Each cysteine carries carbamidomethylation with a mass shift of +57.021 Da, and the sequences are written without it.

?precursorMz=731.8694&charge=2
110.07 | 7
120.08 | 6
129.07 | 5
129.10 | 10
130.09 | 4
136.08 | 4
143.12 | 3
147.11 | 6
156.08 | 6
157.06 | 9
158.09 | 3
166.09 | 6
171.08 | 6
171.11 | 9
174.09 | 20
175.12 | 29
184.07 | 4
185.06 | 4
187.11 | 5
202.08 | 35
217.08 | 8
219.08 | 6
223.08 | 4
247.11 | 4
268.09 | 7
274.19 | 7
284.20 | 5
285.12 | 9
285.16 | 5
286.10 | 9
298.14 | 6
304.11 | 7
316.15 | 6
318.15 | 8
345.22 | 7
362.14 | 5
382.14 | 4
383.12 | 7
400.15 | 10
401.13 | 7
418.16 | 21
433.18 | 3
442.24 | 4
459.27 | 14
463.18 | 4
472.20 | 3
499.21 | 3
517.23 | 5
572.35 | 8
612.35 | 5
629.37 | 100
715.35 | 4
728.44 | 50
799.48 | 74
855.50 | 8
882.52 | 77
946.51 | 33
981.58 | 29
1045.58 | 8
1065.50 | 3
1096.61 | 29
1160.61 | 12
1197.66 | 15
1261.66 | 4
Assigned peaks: 175.12 y1 | 274.19 y2 | 345.22 y3 | 459.27 y4 | 572.35 y5 | 629.37 y6 | 728.44 y7 | 799.48 y8 | 946.51 y9 | 1045.58 y10 | 1160.61 y11 | 1261.66 y12 | 202.08 b2 | 418.16 b4 | 517.23 b5 | 158.09 y1-NH3 | 442.24 y4-NH3 | 612.35 y6-NH3 | 882.52 y9-CH4SO | 981.58 y10-CH4SO | 1096.61 y11-CH4SO | 1197.66 y12-CH4SO | 184.07 b2-H2O | 185.06 b2-NH3 | 285.12 b3-H2O | 286.10 b3-NH3 | 400.15 b4-H2O | 401.13 b4-NH3 | 499.21 b5-H2O | 174.09 a2 | 143.12 int AV-CO | 171.11 int AV | 217.08 int TD | 219.08 int M[+15.9949]A | 247.11 int VM[+15.9949] | 285.16 int GLN | 298.14 int TDV-H2O | 304.11 int STD | 316.15 int TDV | 318.15 int VM[+15.9949]A | 362.14 int DVM[+15.9949] | 433.18 int DVM[+15.9949]A | 463.18 int TDVM[+15.9949]
Shortlist:
* NSTDVM[+15.9949]AVGLNAVR (0.99)
Elemental formula: C59H103N19O22S
Share of listed intensity explained: 86%
Backbone bonds with an ion: 12 of 13
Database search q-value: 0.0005
Stretches of unproven order: N1-S2

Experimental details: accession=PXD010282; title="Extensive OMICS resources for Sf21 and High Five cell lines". Species in the dataset: Spodoptera frugiperda and Trichoplusia ni. The sample: strain: Sf21; material: cells; extract: tryptic peptides, high pH reversed-phase prefractionated; method: MaxQuant Andromeda peak list, HCD FTMS. Digestion enzyme: trypsin. Processing: isotope clusters collapsed and converted to charge 1; other peaks left as measured.